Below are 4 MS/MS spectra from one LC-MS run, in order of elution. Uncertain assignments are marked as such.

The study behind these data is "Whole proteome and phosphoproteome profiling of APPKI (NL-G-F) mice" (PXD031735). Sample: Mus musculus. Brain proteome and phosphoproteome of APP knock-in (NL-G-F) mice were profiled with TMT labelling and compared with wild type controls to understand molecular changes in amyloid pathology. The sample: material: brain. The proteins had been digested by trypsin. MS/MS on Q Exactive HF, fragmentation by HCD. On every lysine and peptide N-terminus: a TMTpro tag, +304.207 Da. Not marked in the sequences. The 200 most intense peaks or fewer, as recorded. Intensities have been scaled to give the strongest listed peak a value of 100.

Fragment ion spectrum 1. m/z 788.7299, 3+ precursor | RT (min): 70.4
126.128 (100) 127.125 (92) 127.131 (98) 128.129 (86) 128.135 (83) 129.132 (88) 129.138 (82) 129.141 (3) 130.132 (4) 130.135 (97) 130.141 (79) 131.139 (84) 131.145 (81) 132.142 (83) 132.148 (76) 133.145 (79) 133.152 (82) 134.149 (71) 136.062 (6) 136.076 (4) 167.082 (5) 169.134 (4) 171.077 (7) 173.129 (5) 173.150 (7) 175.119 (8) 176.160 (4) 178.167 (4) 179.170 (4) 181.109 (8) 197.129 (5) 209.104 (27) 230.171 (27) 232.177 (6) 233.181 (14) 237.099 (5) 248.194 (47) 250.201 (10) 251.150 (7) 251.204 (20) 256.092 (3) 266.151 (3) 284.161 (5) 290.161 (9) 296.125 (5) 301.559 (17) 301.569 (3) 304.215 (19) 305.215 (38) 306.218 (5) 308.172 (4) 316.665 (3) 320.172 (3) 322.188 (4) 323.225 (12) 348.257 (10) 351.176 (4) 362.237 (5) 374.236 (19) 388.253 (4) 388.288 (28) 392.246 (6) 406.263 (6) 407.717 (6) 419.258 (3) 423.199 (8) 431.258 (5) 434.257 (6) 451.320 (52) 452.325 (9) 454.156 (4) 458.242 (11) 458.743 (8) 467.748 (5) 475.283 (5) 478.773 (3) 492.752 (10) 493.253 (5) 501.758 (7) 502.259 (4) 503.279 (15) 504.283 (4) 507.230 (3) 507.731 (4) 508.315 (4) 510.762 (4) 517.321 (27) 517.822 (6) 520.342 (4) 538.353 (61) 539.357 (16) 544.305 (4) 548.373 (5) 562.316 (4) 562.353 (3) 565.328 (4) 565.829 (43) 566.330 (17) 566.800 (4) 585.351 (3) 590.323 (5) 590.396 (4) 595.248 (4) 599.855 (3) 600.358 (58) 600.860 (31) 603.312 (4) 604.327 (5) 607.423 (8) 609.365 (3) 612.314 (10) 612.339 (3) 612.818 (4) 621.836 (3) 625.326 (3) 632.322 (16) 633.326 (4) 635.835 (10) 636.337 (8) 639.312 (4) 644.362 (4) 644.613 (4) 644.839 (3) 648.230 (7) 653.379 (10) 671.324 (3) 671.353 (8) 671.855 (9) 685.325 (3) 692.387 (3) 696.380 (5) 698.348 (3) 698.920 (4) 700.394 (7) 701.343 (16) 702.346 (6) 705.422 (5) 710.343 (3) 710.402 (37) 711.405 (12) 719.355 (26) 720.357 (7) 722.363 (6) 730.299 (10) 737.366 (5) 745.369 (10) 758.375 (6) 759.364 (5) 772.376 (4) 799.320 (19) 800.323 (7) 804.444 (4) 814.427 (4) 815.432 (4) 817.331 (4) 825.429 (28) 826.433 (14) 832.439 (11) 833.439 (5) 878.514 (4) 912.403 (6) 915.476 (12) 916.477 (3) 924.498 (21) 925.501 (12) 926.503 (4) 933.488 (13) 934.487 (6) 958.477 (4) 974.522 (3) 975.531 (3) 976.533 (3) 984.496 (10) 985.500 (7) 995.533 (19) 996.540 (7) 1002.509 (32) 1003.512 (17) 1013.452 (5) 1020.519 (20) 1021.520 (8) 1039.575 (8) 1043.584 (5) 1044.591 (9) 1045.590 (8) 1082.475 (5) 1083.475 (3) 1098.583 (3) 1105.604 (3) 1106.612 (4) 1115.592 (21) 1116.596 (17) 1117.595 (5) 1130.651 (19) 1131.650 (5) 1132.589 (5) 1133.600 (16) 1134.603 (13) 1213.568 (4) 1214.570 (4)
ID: S(ph)EESLTSLHAVDGDSK via the M+1 peak
Confidence: near certain, 99%
Modifications: phosphorylation on S1 | Molecular formula: C84[13C]14H162N21[15N]4O39P | Monoisotopic mass: 2362.1550 Da | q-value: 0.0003 | Precursor neutral mass: 2363.168 Da (M+1 peak) | Residues the ladder does not order: S1-E3, L5-L8
Marked peaks:
126.128 reporter ion
127.131 reporter ion
130.135 reporter ion
127.125 reporter ion
129.132 reporter ion
128.129 reporter ion
131.139 reporter ion
132.142 reporter ion
128.135 reporter ion
133.152 reporter ion
129.138 reporter ion
131.145 reporter ion
130.141 reporter ion
133.145 reporter ion
132.148 reporter ion
134.149 reporter ion
538.353 y2
451.320 y1
305.215 whole tag
710.402 y4
825.429 y5
719.355 b4-H3PO4
924.498 y6
1020.519 b7-H3PO4
995.533 y7
799.320 b4-H2O
539.357 y2 isotope
1133.600 b8-H3PO4
632.322 b3-H3PO4
503.279 b2-H3PO4
826.433 y5 isotope
1134.603 b8-H3PO4 isotope
933.488 b6-H3PO4
711.405 y4 isotope
925.501 y6 isotope
832.439 b5-H3PO4
730.299 b3
635.835 b9-H3PO4++
653.379 y3
452.325 y1 isotope
671.855 b10-H3PO4++ isotope
671.353 b10-H3PO4++
1021.520 b7-H3PO4 isotope
423.199 internal HAVD
636.337 b9-H3PO4++ isotope
996.540 y7 isotope
720.357 b4-H3PO4 isotope
800.323 b4-H2O isotope
934.487 b6-H3PO4 isotope
912.403 b5-H2O
1132.589 y8
1013.452 b6-H2O
306.218 whole tag isotope
833.439 b5-H3PO4 isotope
817.331 b4
633.326 b3-H3PO4 isotope
566.800 y8++
1214.570 b8-H2O isotope
308.172 internal HAV
322.188 internal LHA
1213.568 b8-H2O
504.283 b2-H3PO4 isotope
520.342 y2-H2O
926.503 y6 2nd isotope
130.132 reporter ion
129.141 reporter ion
692.387 y4-H2O

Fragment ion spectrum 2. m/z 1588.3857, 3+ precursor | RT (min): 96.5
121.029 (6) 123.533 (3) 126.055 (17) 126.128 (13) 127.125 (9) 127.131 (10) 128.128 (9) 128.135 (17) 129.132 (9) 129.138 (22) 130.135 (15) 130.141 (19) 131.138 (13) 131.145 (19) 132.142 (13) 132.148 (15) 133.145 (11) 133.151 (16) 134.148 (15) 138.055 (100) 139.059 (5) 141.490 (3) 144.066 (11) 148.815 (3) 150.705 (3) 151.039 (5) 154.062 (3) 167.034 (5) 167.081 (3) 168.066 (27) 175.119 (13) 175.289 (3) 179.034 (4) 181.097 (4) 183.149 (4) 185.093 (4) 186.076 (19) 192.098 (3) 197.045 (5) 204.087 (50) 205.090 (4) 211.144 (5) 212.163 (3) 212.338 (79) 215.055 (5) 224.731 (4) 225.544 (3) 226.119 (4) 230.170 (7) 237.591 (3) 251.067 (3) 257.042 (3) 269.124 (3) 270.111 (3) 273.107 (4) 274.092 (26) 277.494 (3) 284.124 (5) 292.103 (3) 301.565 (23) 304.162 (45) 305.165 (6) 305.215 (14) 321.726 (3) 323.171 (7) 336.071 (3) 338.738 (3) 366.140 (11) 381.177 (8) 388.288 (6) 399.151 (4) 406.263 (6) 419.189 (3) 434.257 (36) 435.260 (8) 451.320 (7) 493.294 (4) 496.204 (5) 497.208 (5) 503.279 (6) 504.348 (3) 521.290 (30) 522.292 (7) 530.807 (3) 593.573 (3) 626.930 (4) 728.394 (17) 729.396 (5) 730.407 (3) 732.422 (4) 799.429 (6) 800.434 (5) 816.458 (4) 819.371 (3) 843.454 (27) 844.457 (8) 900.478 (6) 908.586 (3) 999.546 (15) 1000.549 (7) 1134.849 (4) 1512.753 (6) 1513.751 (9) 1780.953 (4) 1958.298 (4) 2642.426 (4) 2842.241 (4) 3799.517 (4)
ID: ESPPQPPADDGAEEPGSETSDAKS(ph)T(ph)PTAEDVTAPLVDER via the M+2 peak
Confidence: long shot, 20%
Other candidates: ESPPQPPADDGAEEPGSETS(ph)DAKST(ph)PTAEDVTAPLVDER via the M+2 peak (long shot, 15%); ESPPQPPADDGAEEPGS(ph)ETSDAKST(ph)PTAEDVTAPLVDER via the M+2 peak (long shot, 15%); ESPPQPPADDGAEEPGSET(ph)SDAKST(ph)PTAEDVTAPLVDER via the M+2 peak (long shot, 10%)
Precursor neutral mass: 4762.135 Da (M+2 peak)
Marked peaks under the best match:
304.162 y2
434.257 b1
521.290 b2
843.454 b5
129.138 reporter ion
130.141 reporter ion
131.145 reporter ion
128.135 reporter ion
728.394 y6
133.151 reporter ion
132.148 reporter ion
999.546 y9
130.135 reporter ion
134.148 reporter ion
305.215 whole tag
126.128 reporter ion
132.142 reporter ion
131.138 reporter ion
175.119 y1
133.145 reporter ion
127.131 reporter ion
129.132 reporter ion
1513.751 y14 isotope
128.128 reporter ion
127.125 reporter ion
844.457 b5 isotope
435.260 b1 isotope
381.177 internal PPAD
1000.549 y9 isotope
323.171 internal PPQ
522.292 b2 isotope
799.429 y7
1512.753 y14
503.279 b2-H2O
305.165 y2 isotope
900.478 y8
406.263 a1
496.204 internal PPADD
284.124 internal PAD
729.396 y6 isotope
800.434 y7 isotope
493.294 a2
399.151 internal PADD
419.189 y3

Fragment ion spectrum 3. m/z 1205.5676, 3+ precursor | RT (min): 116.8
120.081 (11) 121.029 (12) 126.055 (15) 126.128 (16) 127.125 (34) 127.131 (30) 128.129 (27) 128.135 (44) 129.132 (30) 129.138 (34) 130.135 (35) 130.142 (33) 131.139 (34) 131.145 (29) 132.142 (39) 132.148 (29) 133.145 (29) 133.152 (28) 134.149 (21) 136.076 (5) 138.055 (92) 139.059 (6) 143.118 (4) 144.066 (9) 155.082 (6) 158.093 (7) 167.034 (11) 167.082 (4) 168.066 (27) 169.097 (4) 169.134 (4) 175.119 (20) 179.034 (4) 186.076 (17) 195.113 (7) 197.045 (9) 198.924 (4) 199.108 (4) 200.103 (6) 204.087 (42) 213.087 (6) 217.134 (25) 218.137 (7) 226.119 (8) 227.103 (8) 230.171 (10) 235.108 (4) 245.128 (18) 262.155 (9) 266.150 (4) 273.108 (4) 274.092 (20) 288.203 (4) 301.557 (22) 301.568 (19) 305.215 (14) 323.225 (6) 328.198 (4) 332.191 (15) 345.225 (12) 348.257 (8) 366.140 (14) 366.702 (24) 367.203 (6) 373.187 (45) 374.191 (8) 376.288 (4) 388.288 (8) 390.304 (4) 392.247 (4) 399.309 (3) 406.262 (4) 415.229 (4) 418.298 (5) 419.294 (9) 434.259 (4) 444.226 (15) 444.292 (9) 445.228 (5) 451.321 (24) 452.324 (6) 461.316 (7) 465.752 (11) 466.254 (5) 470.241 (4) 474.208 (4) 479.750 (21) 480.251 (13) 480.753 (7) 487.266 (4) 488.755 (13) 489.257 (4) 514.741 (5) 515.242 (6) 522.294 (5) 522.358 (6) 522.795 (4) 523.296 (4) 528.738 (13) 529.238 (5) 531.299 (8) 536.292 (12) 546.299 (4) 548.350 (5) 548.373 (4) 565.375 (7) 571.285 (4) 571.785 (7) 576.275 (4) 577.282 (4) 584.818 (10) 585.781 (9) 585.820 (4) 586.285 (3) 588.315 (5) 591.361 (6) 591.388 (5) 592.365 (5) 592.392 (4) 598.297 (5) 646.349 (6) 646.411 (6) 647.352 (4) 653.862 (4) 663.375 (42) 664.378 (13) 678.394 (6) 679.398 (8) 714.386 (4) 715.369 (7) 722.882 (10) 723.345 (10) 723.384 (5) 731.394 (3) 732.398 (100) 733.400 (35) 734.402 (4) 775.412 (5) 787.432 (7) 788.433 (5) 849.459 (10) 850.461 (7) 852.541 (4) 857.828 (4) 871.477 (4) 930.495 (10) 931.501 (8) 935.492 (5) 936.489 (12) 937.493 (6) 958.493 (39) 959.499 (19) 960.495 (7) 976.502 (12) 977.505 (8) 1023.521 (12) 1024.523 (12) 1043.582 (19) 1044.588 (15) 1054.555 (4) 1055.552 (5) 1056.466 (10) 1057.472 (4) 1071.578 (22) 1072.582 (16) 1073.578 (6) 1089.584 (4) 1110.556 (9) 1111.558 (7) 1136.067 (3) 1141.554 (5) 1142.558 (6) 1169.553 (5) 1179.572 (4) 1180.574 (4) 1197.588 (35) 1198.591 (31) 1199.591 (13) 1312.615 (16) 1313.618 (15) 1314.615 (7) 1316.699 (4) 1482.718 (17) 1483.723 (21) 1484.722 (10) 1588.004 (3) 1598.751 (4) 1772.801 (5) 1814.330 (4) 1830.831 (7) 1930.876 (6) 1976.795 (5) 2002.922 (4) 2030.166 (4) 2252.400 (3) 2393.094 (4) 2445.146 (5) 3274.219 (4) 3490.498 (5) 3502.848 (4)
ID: RSDS(ph)PEIPFQAATGSSDGLDSSSSGNSFVGLR via the M+2 peak
Confidence: near certain, 99%
Modifications: phosphorylation on S4 | Molecular formula: C142[13C]7H236N41[15N]2O59P | Monoisotopic mass: 3611.6702 Da | Precursor neutral mass: 3613.681 Da (M+2 peak) | Residues the ladder does not order: S4-E6, P8-D17, G18-L19, G25-N26
Marked peaks:
732.398 b4-H3PO4
373.187 internal PFQ
128.135 reporter ion
663.375 b3
132.142 reporter ion
958.493 b6-H3PO4
1197.588 y12
733.400 b4-H3PO4 isotope
130.135 reporter ion
129.138 reporter ion
127.125 reporter ion
131.139 reporter ion
130.142 reporter ion
1198.591 y12 isotope
129.132 reporter ion
127.131 reporter ion
131.145 reporter ion
133.145 reporter ion
132.148 reporter ion
133.152 reporter ion
128.129 reporter ion
366.702 b4-H3PO4++
1071.578 b7-H3PO4
1483.723 y15 isotope
479.750 b6-H3PO4++
134.149 reporter ion
175.119 y1
959.499 b6-H3PO4 isotope
1482.718 y15
1072.582 b7-H3PO4 isotope
1312.615 y13
126.128 reporter ion
332.191 b3++
444.226 internal PFQA
1313.618 y13 isotope
305.215 whole tag
528.738 b6++
664.378 b3 isotope
480.251 b6-H3PO4++ isotope
1199.591 y12 2nd isotope
536.292 b7-H3PO4++
345.225 y3
1023.521 y10
936.489 y9
1024.523 y10 isotope
120.081 imm F
1484.722 y15 2nd isotope
584.818 b8-H3PO4++
849.459 y8
1056.466 b6
1110.556 y11
444.292 y4
679.398 y6 isotope
374.191 internal PFQ isotope
1314.615 y13 2nd isotope
1111.558 y11 isotope
960.495 b6-H3PO4 2nd isotope
850.461 y8 isotope
158.093 y1-NH3
480.753 b6-H3PO4++ 2nd isotope
461.316 b1
937.493 y9 isotope
1073.578 b7-H3PO4 2nd isotope
367.203 b4-H3PO4++ isotope
646.349 b3-NH3
678.394 y6
591.361 y5
1142.558 a7 isotope
1141.554 a7
529.238 b6++ isotope
1169.553 b7
592.365 y5 isotope
445.228 internal PFQA isotope
548.350 b2
775.412 y7-NH3
288.203 y2
1180.574 y12-H2O isotope
1057.472 b6 isotope
734.402 b4-H3PO4 2nd isotope
415.229 b5-H3PO4++
576.275 b7-H2O++
1179.572 y12-H2O
328.198 y3-NH3
647.352 b3-NH3 isotope

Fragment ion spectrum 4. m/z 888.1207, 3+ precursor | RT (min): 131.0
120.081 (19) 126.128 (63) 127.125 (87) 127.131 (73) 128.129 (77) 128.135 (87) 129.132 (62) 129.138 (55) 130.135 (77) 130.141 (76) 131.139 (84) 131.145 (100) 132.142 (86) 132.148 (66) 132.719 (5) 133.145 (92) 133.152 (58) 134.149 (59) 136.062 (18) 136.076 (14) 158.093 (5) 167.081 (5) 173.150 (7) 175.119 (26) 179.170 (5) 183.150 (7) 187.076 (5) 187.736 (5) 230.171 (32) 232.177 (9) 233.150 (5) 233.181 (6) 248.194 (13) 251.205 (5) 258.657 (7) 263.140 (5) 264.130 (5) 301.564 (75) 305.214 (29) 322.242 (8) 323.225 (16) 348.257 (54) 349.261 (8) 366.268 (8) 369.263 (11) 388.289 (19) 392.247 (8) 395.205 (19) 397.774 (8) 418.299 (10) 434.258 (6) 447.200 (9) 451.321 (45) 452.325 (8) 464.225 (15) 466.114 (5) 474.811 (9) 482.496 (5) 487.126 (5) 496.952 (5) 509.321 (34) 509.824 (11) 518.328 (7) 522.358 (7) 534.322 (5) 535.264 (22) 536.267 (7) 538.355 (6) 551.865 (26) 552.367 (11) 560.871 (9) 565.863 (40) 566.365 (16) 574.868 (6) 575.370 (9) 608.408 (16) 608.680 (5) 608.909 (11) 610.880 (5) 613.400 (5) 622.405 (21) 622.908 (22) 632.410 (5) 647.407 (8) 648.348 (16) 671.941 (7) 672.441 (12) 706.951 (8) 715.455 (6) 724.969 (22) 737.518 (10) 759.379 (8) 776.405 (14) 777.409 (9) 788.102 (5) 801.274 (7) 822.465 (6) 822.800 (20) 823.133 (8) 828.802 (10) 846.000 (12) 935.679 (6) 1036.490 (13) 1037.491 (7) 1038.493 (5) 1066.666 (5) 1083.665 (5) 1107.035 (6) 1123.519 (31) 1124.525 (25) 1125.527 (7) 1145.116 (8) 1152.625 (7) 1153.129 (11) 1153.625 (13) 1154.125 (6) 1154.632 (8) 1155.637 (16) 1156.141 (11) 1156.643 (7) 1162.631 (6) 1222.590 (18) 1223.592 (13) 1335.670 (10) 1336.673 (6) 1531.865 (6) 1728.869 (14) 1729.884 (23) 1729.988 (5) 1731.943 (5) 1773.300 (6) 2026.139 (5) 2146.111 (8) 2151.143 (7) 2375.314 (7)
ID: KGPGS(ph)LLVSMEQLAS(ph)YGR via the M+1 peak
Confidence: near certain, 99%
Modifications: phosphorylation on S5 and phosphorylation on S15 | Molecular formula: C98[13C]14H189N25[15N]4O38P2S | Monoisotopic mass: 2660.3295 Da | Precursor neutral mass: 2661.340 Da (M+1 peak) | Residues the ladder does not order: P3-G4, S5-S15, Y16-G17
Marked peaks:
131.145 reporter ion
133.145 reporter ion
128.135 reporter ion
127.125 reporter ion
132.142 reporter ion
131.139 reporter ion
130.135 reporter ion
128.129 reporter ion
130.141 reporter ion
127.131 reporter ion
132.148 reporter ion
126.128 reporter ion
129.132 reporter ion
134.149 reporter ion
133.152 reporter ion
129.138 reporter ion
565.863 b6-H3PO4++
509.321 b5-H3PO4++
1123.519 y10-H3PO4
305.214 whole tag
175.119 y1
1124.525 y10-H3PO4 isotope
535.264 y5-H3PO4
622.908 b7-H3PO4++ isotope
622.405 b7-H3PO4++
395.205 y3
1222.590 y11-H3PO4
566.365 b6-H3PO4++ isotope
648.348 y6-H3PO4
464.225 y4-H3PO4
136.076 imm Y
776.405 y7-H3PO4
1036.490 y9-H3PO4
1223.592 y11-H3PO4 isotope
672.441 b8-H3PO4++ isotope
509.824 b5-H3PO4++ isotope
369.263 b1++
1335.670 y12-H3PO4
737.518 b1
777.409 y7-H3PO4 isotope
474.811 b4++
397.774 b2++
536.267 y5-H3PO4 isotope
1125.527 y10-H3PO4 2nd isotope
1037.491 y9-H3PO4 isotope
671.941 b8-H3PO4++
1336.673 y12-H3PO4 isotope
715.455 b9-H3PO4++
1038.493 y9-H3PO4 2nd isotope
158.093 y1-NH3